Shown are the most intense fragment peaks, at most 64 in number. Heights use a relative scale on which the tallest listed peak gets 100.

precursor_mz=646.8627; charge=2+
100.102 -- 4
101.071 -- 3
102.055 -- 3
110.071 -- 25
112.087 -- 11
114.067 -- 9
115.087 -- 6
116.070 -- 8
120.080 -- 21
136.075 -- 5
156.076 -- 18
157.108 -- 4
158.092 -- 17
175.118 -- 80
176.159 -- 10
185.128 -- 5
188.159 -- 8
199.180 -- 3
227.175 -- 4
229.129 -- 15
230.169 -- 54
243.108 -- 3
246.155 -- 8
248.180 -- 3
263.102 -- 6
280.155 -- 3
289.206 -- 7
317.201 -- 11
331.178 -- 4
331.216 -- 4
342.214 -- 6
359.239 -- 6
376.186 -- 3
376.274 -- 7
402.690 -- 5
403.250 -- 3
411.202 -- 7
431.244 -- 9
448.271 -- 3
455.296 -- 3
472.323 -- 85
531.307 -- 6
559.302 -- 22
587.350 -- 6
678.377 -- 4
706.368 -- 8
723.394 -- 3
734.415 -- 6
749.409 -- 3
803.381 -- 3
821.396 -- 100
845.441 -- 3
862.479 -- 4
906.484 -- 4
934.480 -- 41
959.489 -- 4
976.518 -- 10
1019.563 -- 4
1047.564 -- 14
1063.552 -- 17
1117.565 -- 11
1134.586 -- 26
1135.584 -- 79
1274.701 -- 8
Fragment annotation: {"175.118": "y1 +R", "246.155": "y2 +A", "359.239": "y3 +L", "472.323": "y4 +L", "587.350": "y5 +D", "734.415": "y6 +F", "862.479": "y7 +Q", "976.518": "y8 +N", "317.201": "b1 +[+229.1629]-S", "431.244": "b2 +N", "559.302": "b3 +Q", "706.368": "b4 +F", "821.396": "b5 +D", "934.480": "b6 +L", "1047.564": "b7 +L", "157.108": "y1-H2O", "158.092": "y1-NH3", "229.129": "y2-NH3", "342.214": "y3-NH3", "455.296": "y4-NH3", "845.441": "y7-NH3", "959.489": "y8-NH3", "803.381": "b5-H2O", "289.206": "a1", "403.250": "a2", "531.307": "a3", "678.377": "a4", "906.484": "a6", "1019.563": "a7", "185.128": "internal LA", "199.180": "internal LL-CO", "227.175": "internal LL", "243.108": "internal NQ", "263.102": "internal FD", "376.186": "internal FDL", "101.071": "Q immonium", "112.087": "R-NH3 immonium", "120.080": "F immonium", "230.169": "intact tag"}
Proposed sequence: [+229.1629]-SNQFDLLAR - 99%
Elemental formula: C54[13C]4H94N15[15N]O17 | Precursor error: +1.6 ppm | Explained intensity: 68% | Backbone bonds with an ion: 8 of 8 | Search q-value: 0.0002 | Protein match: Conserved oligomeric Golgi complex subunit 2 (NEMVEDRAFT_v1g83212, A7RJ10) | Protein positions: 222-230

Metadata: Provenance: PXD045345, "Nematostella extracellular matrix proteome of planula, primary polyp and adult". The biological source of the sample is Nematostella vectensis. Recorded for this sample: material: decellularized mesoglea (extracellular matrix). Proteins were subjected to digestion with trypsin. Recorded on Q Exactive.